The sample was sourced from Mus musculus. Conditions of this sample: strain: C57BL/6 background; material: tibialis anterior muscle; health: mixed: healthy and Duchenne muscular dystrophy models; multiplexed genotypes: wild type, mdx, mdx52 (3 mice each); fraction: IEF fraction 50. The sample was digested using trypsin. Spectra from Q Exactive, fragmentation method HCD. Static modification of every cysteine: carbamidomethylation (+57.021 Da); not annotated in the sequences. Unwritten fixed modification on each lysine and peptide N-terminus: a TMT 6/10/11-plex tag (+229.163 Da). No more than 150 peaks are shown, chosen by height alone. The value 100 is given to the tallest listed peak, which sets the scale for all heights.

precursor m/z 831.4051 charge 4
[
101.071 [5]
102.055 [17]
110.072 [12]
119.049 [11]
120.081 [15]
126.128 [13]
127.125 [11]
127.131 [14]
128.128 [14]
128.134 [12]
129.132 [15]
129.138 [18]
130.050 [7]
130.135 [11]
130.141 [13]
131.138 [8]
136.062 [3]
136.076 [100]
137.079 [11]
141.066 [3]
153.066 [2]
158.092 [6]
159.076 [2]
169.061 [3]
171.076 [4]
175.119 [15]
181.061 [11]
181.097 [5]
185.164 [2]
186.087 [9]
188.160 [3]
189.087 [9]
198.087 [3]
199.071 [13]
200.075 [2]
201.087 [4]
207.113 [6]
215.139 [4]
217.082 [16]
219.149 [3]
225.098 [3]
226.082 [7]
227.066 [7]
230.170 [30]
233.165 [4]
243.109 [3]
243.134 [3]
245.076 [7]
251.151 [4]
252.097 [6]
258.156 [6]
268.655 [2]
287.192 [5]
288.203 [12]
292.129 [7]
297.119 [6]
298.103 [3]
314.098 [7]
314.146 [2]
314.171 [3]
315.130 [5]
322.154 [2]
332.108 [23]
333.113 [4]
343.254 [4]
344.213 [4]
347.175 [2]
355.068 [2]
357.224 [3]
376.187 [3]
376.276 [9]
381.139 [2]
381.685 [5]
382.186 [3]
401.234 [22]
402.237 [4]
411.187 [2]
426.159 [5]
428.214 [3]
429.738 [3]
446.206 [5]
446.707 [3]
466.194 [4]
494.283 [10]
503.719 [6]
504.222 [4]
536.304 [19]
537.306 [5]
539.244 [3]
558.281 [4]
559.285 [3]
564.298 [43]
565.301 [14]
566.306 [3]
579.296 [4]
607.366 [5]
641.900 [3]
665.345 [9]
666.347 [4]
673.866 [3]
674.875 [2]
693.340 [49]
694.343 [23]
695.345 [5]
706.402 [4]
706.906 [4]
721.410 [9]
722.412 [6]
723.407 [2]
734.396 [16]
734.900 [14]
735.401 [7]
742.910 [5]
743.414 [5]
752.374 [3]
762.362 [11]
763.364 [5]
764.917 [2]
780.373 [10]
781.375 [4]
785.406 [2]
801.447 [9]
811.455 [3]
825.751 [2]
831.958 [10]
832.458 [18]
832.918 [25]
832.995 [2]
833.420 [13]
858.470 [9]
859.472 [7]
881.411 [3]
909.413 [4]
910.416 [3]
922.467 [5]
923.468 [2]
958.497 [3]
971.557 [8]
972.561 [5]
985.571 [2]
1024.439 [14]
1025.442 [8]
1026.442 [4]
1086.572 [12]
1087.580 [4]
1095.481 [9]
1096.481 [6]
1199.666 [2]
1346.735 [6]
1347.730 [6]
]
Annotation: 175.119 [y1 +R], 322.154 [y2 +M[Oxidation]], 558.281 [y4 +HV], 785.406 [y6 +NI], 922.467 [y7 +H], 287.192 [b1 +G], 344.213 [b2 +G], 401.234 [b3 +G], 564.298 [b4 +Y], 693.340 [b5 +E], 780.373 [b6 +S], 909.413 [b7 +E], 1024.439 [b8 +D], 1095.481 [b9 +A], 158.092 [y1-NH3], 258.156 [y2-CH4SO], 153.066 [y2-NH3²⁺], 357.224 [y3-CH4SO], 494.283 [y4-CH4SO], 607.366 [y5-CH4SO], 721.410 [y6-CH4SO], 858.470 [y7-CH4SO], 971.557 [y8-CH4SO], 1199.666 [y10-CH4SO], 1346.735 [y11-CH4SO], 762.362 [b6-H2O], 536.304 [a4], 665.345 [a5], 752.374 [a6], 297.119 [int. NAE-H2O], 314.098 [int. SED-H2O], 314.146 [int. QNA], 314.171 [int. AEL], 315.130 [int. NAE], 332.108 [int. SED], 376.187 [int. FLD], 428.214 [int. NAEL], 101.071 [immonium Q], 102.055 [immonium E], 110.072 [immonium H], 120.081 [immonium F], 136.076 [immonium Y], 230.170 [intact tag], 126.128 [reporter], 127.125 [reporter], 127.131 [reporter], 128.128 [reporter], 128.134 [reporter], 129.132 [reporter], 129.138 [reporter], 130.135 [reporter], 130.141 [reporter], 131.138 [reporter], 137.079 [immonium Y M+1], 333.113 [int. SED M+1], 402.237 [b3 M+1], 537.306 [a4 M+1], 559.285 [y4 M+1], 565.301 [b4 M+1], 566.306 [b4 M+2], 666.347 [a5 M+1], 694.343 [b5 M+1], 695.345 [b5 M+2], 722.412 [y6-CH4SO M+1], 763.364 [b6-H2O M+1], 781.375 [b6 M+1], 859.472 [y7-CH4SO M+1], 910.416 [b7 M+1], 923.468 [y7 M+1], 972.561 [y8-CH4SO M+1], 1025.442 [b8 M+1], 1026.442 [b8 M+2], 1096.481 [b9 M+1], 1347.730 [y11-CH4SO M+1]
Hits:
1. GGGYESEDAYQNAELVFLDIHNIHVM[Oxidation]R (confidence 99%)
Precursor error: -0.4 ppm | Bonds covered: 14 of 26 | Protein match: Phosphatidylinositol-3,5-bisphosphate 3-phosphatase MTMR2 (Mtmr2, Q9Z2D1) | Species: Mus musculus